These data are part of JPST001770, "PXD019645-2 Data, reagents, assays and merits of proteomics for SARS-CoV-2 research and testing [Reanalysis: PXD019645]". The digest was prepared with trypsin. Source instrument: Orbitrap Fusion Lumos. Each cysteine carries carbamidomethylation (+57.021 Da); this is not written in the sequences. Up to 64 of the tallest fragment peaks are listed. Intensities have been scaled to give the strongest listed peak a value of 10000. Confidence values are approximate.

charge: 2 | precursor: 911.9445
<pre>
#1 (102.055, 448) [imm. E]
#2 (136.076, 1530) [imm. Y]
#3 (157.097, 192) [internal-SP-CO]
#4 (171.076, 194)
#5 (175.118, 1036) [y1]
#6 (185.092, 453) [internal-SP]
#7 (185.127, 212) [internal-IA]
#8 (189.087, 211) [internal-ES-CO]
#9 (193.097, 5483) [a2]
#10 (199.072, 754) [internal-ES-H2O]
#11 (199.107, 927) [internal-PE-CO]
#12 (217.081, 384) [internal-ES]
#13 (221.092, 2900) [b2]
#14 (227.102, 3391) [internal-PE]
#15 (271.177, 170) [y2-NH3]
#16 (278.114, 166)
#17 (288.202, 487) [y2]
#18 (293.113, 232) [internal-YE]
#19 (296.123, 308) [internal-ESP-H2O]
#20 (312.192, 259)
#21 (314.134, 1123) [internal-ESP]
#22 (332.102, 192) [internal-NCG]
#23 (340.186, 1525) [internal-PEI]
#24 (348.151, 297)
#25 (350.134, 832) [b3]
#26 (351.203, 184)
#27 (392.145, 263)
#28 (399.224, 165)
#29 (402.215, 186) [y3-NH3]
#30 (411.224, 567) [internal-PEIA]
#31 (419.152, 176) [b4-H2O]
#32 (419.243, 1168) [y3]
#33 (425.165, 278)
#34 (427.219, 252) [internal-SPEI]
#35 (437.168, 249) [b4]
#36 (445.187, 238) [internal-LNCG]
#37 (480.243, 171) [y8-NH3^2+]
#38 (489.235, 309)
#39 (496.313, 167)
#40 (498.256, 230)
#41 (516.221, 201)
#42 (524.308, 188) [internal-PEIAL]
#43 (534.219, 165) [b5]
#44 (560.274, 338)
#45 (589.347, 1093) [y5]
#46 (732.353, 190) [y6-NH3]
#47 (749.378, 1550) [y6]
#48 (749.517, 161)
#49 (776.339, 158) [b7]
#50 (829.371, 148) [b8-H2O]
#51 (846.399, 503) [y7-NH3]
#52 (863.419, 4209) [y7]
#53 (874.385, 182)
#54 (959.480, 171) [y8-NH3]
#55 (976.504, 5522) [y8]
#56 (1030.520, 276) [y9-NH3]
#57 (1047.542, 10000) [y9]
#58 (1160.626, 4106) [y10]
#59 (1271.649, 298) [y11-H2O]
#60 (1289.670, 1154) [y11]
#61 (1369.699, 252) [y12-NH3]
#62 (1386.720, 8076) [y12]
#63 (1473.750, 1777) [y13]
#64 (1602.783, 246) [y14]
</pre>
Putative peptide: GYESPEIALNCGIMLR
Confidence: high, 99%
Modified residues: only the fixed ones | Formula: C78H127N21O25S2 | Theoretical neutral mass: 1821.8753 Da | Backbone bonds with an ion: 13 of 15 | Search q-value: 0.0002 | Order taken from the database: G1-Y2, G12-I13